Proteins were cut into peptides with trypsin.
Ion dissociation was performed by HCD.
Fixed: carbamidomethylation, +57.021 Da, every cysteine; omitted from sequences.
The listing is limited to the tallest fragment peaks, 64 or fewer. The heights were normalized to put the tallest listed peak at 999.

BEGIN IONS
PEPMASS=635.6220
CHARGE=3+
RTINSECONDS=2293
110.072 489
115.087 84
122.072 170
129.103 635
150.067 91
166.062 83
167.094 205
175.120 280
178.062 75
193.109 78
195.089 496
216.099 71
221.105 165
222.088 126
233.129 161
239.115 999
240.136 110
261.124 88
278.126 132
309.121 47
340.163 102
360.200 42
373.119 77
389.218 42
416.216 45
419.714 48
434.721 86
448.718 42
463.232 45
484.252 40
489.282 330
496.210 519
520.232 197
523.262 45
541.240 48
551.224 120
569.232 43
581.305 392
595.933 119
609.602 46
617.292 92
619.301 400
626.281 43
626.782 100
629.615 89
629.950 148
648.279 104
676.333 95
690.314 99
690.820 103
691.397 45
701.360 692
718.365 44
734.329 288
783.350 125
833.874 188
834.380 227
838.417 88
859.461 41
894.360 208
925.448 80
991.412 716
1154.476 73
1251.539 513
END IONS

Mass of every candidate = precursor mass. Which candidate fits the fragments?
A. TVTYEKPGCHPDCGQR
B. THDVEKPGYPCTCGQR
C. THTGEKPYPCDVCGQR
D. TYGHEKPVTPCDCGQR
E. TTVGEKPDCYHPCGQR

Answer: C, THTGEKPYPCDVCGQR. Number of matched b and y ions: 3 for A, 5 for B, 15 for C, 3 for D and 4 for E.

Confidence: 0.99
Peaks accounted for: {"imm. H": 110.07, "y1+": 175.12, "b2-H2O+": 221.11, "internal PY-CO": 233.13, "b2+": 239.12, "internal PY": 261.12, "b3+": 340.16, "y3+": 360.20, "internal PCD": 373.12, "internal KPY": 389.22, "internal TGEK": 416.22, "b8-H2O++": 448.72, "y8++": 496.21, "y4+": 520.23, "y9-NH3++": 569.23, "y5+": 619.30, "p-H2O+++": 629.62, "p-NH3+++": 629.95, "y11++": 690.31, "y11++ isotope": 690.82, "y6+": 734.33, "y13++": 783.35, "y14++": 833.87, "y14++ isotope": 834.38, "y7+": 894.36, "y8+": 991.41, "y9+": 1154.48, "y10+": 1251.54}